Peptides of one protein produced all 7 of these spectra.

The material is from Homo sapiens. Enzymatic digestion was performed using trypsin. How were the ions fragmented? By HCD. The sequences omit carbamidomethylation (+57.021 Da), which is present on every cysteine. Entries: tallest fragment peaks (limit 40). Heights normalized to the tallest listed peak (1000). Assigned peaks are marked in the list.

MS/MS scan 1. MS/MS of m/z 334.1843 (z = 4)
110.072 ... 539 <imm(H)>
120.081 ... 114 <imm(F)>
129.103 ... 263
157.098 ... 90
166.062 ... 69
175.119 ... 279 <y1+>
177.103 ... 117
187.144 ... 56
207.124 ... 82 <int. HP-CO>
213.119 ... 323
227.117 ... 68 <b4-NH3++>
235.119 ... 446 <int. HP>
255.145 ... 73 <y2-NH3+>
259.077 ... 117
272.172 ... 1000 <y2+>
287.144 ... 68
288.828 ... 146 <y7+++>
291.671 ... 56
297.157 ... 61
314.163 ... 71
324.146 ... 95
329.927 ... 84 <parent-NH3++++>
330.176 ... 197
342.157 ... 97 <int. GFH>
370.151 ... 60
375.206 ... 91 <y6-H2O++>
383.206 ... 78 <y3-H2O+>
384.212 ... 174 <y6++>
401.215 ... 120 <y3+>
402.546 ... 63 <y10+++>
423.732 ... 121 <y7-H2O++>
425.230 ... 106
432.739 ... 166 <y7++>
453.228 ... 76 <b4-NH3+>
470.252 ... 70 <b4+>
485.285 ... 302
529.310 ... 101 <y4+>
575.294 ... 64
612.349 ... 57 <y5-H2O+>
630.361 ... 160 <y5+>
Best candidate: KGFHPHTKEPR (almost certain, 99%)

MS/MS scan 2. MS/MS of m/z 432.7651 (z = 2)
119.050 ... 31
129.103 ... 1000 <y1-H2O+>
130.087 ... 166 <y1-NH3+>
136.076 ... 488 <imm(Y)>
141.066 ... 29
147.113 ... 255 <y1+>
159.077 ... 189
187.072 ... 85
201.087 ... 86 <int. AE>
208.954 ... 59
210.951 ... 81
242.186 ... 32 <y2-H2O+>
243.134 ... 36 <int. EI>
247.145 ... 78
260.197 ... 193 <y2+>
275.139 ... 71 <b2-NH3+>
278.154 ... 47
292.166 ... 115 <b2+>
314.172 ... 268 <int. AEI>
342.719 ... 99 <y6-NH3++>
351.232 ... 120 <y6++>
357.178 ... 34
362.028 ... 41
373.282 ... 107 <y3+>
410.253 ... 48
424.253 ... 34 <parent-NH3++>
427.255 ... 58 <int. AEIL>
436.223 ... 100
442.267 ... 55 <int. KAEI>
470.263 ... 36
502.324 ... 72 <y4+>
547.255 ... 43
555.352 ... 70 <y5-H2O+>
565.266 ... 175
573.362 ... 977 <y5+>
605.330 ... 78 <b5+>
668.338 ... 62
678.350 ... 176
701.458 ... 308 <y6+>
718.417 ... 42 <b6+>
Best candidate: YKAEILK (almost certain, 99%)

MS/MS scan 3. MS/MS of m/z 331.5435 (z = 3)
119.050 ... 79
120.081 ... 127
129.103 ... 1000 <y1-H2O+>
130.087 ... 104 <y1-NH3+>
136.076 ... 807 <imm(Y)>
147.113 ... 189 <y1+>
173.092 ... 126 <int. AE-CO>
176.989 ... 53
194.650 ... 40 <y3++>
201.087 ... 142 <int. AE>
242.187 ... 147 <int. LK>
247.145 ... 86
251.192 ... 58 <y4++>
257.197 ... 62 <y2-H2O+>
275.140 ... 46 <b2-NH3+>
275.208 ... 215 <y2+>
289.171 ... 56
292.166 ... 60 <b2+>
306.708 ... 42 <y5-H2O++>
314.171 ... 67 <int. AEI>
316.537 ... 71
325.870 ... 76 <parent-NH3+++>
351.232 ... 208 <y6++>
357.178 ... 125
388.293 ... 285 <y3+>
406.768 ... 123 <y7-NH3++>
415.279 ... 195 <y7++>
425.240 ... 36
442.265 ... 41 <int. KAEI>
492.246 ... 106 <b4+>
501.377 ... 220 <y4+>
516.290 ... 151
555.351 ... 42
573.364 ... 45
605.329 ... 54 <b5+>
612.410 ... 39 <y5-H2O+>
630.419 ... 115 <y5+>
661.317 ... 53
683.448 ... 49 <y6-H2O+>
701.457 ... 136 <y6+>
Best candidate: YKAEILKK (almost certain, 99%)

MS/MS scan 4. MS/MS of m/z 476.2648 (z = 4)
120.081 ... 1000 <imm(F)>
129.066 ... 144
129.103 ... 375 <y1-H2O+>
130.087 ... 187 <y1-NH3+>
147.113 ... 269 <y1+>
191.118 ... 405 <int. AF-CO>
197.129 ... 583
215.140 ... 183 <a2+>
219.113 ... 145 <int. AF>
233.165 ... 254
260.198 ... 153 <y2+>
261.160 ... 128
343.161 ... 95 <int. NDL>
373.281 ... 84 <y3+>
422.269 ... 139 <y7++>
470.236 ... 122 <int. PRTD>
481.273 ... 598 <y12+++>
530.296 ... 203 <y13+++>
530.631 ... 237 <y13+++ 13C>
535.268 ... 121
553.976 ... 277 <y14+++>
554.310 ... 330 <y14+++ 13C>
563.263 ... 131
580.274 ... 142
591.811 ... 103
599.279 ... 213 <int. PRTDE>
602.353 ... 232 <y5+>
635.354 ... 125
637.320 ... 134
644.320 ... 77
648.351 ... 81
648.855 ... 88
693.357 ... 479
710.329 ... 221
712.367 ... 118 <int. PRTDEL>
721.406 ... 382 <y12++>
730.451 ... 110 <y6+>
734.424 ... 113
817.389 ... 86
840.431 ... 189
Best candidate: EIAFPRTDELKNDLLK (almost certain, 99%)

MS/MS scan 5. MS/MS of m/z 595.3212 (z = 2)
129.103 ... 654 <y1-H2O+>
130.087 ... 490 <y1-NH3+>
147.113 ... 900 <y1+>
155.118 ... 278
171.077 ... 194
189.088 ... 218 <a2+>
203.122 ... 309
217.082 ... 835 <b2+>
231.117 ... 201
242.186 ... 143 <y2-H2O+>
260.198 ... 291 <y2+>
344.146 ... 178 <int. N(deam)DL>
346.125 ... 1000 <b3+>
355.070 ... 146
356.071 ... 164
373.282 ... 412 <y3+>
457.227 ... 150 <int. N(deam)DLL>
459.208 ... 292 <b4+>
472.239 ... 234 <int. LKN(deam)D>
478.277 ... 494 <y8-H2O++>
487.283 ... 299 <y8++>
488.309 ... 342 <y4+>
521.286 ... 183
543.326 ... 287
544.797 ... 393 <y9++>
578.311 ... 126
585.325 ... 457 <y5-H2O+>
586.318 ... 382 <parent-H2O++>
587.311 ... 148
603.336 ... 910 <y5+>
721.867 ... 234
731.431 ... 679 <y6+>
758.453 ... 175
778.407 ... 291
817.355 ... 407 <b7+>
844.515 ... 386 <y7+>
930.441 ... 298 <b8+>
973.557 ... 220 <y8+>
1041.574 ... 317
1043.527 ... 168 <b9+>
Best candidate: TDELKN(deam)DLLK (almost certain, 99%)

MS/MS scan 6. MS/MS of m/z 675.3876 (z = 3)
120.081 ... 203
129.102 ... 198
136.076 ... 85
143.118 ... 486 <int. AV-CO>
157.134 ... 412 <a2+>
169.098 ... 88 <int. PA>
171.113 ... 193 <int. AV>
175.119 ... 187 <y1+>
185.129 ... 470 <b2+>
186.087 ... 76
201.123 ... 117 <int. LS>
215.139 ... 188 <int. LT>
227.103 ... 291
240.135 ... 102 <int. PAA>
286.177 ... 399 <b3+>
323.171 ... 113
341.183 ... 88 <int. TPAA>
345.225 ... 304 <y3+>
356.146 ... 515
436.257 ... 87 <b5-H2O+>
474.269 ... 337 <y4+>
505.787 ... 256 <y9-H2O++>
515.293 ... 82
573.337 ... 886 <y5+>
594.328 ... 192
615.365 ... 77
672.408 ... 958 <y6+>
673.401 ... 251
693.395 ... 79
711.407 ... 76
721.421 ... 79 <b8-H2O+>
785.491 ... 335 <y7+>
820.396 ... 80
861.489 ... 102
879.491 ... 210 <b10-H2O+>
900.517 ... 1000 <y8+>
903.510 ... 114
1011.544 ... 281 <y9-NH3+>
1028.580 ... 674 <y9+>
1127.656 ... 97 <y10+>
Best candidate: ALTPAATLSAVQN(deam)LVVEGLR (almost certain, 99%)

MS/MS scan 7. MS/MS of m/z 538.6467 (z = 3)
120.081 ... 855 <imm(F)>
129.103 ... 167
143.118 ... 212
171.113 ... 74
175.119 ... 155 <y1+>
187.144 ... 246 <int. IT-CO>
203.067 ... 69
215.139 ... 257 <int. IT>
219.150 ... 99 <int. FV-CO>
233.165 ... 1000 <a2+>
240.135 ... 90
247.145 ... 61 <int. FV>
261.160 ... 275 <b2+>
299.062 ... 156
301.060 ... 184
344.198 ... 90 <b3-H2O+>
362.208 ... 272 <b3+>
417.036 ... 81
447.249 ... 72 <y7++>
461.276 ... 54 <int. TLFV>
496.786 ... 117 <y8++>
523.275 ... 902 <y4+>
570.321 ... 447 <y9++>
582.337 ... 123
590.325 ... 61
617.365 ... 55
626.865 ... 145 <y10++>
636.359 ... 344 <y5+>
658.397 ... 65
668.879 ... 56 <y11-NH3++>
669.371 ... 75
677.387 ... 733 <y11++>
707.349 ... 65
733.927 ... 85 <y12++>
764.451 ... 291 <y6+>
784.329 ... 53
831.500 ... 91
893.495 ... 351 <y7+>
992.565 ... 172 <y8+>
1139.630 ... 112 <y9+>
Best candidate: FITLFVEKLPNHR (almost certain, 99%)

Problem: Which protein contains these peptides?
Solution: AMSH-like protease (STAMBPL1, Q96FJ0).

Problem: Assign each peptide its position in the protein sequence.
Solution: FITLFVEKLPNHR (81-93), EIAFPRTDELKNDLLK (112-127), TDELKNDLLK (118-127), YKAEILK (143-149), YKAEILKK (143-150), ALTPAATLSAVQNLVVEGLR (248-267), KGFHPHTKEPR (405-415).

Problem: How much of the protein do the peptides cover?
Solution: A total of 68 of 436 residues (16%).